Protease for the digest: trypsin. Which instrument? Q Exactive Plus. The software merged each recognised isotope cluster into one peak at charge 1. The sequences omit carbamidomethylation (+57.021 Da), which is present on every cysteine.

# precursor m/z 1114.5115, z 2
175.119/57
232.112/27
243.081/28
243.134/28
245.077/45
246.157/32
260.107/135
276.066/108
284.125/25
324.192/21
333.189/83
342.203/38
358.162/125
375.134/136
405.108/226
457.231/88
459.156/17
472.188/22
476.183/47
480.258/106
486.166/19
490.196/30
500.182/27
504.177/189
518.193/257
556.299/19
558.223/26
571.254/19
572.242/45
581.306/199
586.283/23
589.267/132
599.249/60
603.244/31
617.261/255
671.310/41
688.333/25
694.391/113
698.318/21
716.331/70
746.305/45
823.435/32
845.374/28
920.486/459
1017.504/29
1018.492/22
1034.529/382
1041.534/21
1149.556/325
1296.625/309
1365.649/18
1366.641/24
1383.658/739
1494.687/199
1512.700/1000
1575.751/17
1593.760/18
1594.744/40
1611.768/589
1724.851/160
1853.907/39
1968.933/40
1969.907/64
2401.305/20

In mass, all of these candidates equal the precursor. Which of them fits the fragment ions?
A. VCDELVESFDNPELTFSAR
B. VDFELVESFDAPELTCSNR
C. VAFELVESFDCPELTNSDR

It's A: VCDELVESFDNPELTFSAR.

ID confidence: 99%
Peak annotations: 175.119 y1; 232.112 a2; 243.134 EL internal; 245.077 DE internal; 246.157 y2; 260.107 b2; 276.066 CD internal; 324.192 ELV-H2O internal; 333.189 y3; 342.203 ELV internal; 358.162 DEL internal; 375.134 b3; 405.108 CDE internal; 457.231 DELV internal; 476.183 a4; 480.258 y4; 486.166 b4-H2O; 504.177 b4; 518.193 CDEL internal; 581.306 y5; 589.267 a5; 599.249 b5-H2O; 617.261 b5; 688.333 a6; 694.391 y6; 698.318 b6-H2O; 716.331 b6; 823.435 y7; 845.374 b7; 920.486 y8; 1017.504 y9-NH3; 1034.529 y9; 1149.556 y10; 1296.625 y11; 1365.649 y12-H2O; 1366.641 y12-NH3; 1383.658 y12; 1494.687 y13-H2O; 1512.700 y13; 1593.760 y14-H2O; 1594.744 y14-NH3; 1611.768 y14; 1724.851 y15; 1853.907 y16; 1968.933 y17